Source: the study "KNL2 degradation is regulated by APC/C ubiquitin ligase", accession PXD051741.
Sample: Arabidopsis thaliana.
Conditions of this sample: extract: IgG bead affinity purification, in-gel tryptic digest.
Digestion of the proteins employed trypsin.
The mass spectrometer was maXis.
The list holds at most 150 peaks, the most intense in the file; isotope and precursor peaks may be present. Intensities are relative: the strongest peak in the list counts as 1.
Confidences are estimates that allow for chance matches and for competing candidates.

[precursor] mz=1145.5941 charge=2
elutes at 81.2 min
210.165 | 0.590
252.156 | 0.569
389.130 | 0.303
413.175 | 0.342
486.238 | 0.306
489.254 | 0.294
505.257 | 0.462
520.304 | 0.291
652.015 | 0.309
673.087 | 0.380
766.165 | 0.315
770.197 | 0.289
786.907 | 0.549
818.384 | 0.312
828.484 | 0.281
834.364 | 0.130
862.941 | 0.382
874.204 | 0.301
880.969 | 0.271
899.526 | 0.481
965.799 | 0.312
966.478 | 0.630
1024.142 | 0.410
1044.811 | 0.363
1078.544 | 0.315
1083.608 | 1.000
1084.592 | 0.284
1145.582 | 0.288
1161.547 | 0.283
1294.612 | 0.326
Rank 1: AFEIFDELIESPAPLLGDSVK 75%; alternatively anything else 25%
Explained peaks: 1083.608 [y11]; 899.526 [y9]; 505.257 [y5]; 1294.612 [b11]; 1078.544 [b9]; 828.484 [y8]; 834.364 [b7-H2O]